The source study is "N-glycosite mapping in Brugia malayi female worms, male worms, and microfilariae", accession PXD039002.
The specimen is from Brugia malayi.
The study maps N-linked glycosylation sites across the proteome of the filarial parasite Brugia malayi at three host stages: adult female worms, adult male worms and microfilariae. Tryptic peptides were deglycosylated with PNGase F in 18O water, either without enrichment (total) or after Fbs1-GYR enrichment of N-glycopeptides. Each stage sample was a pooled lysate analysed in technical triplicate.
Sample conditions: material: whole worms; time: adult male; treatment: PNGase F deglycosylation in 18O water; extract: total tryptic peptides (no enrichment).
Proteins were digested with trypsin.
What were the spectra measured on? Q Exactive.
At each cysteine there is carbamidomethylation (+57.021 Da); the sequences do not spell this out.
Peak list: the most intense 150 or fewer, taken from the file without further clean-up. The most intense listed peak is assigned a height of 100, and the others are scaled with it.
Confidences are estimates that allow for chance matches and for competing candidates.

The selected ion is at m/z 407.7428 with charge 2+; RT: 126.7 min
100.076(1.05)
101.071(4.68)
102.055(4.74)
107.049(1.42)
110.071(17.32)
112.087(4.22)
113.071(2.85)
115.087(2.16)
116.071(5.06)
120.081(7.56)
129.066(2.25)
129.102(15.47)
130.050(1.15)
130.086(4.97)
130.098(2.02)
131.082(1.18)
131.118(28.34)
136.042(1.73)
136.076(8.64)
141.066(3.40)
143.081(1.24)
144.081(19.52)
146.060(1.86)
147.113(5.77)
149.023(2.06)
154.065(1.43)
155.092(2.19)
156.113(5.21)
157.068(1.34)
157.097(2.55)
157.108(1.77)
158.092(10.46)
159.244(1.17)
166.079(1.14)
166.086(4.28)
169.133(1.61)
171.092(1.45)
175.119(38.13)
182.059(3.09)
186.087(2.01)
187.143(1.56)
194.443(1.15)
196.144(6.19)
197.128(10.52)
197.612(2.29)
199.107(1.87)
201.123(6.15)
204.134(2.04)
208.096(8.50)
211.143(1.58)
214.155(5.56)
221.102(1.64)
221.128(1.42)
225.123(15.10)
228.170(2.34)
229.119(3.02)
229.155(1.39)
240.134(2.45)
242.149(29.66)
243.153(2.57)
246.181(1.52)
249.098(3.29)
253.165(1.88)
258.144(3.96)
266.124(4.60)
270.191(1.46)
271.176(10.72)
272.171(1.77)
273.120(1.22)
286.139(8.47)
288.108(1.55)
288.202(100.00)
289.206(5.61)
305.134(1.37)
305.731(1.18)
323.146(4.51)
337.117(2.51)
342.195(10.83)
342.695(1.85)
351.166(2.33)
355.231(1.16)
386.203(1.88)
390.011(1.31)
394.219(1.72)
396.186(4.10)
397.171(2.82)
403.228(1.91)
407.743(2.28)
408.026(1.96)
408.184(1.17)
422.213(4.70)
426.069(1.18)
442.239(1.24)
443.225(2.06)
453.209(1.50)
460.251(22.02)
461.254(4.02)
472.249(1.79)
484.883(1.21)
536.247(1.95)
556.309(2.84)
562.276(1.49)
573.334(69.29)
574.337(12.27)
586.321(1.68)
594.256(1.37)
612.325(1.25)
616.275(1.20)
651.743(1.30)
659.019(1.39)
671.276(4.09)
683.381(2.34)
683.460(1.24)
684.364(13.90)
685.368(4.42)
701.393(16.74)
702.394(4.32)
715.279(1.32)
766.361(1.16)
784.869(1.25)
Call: IQLGDLR
Est. probability: 0.99
Formula: C35H63N11O11
Monoisotopic mass: 813.4709 Da
Explained intensity: 59%
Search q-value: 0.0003
Observed mass: 813.471 Da
Interpreted peaks: 288.202 -> y2, 573.334 -> y5, 175.119 -> y1, 242.149 -> b2, 460.251 -> y4, 701.393 -> y6, 225.123 -> b2-17, 684.364 -> y6-17, 574.337 -> y5 iso1, 342.195 -> y6-18(2+), 271.176 -> y2-17, 158.092 -> y1-17, 286.139 -> internal-LGD, 201.123 -> internal-DL-28, 289.206 -> y2 iso1, 214.155 -> a2, 101.071 -> imm Q, 685.368 -> y6-17 iso1, 702.394 -> y6 iso1, 112.087 -> imm R-17, 461.254 -> y4 iso1, 229.119 -> internal-DL, 556.309 -> y5-17, 243.153 -> b2 iso1, 683.381 -> y6-18, 407.743 -> p(2+), 443.225 -> y4-17, 403.228 -> y3, 386.203 -> y3-17, 342.695 -> y6-18(2+) iso1, 157.108 -> y1-18, 270.191 -> y2-18, 442.239 -> y4-18, 355.231 -> b3